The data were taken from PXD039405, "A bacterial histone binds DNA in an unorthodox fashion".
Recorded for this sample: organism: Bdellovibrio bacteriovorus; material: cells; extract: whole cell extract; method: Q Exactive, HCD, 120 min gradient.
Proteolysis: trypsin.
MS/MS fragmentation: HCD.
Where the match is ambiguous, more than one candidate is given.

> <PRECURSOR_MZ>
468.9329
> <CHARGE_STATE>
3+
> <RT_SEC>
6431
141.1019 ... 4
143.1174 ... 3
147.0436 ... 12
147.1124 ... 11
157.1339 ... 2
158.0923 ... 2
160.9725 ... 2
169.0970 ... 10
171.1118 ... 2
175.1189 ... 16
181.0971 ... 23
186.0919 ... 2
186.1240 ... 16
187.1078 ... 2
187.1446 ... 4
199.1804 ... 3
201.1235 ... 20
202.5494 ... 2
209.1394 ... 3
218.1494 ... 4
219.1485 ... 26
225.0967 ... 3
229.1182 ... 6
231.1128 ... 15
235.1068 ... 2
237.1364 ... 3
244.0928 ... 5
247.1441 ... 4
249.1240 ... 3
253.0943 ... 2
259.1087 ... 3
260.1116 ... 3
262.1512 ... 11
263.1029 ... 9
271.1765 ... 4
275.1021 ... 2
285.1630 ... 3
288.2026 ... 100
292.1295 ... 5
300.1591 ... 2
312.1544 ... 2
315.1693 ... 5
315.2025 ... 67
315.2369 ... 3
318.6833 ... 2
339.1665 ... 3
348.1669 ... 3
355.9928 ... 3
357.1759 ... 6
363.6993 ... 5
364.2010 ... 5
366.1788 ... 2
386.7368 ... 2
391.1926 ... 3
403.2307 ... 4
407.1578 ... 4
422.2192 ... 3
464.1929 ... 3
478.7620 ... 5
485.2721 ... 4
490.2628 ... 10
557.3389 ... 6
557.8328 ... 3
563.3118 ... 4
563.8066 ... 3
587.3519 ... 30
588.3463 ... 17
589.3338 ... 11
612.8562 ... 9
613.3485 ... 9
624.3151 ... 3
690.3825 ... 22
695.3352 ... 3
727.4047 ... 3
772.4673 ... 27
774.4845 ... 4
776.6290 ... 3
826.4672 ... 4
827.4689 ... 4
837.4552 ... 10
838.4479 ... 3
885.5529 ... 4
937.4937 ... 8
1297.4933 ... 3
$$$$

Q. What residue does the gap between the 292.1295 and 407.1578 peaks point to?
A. Delta = 115.0283; match: aspartate (D) (residue mass 115.0269).

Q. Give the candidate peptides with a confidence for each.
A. YQDLIK[+57.0215]ALDIR (confidence 90%)

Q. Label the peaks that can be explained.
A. 288.20 y2 | 587.35 y5 | 772.47 y6 | 175.12 y1 | 612.86 y10-NH3++ | 357.18 QDL internal | 557.34 y9++ | 292.13 b2 | 485.27 K[+57.0215]ALD internal | 403.23 y3 | 407.16 b3 | 271.18 y2-NH3 | 885.55 y7 | 386.74 y6++ | 275.10 b2-NH3 | 158.09 y1-NH3

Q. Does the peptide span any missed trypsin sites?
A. None present.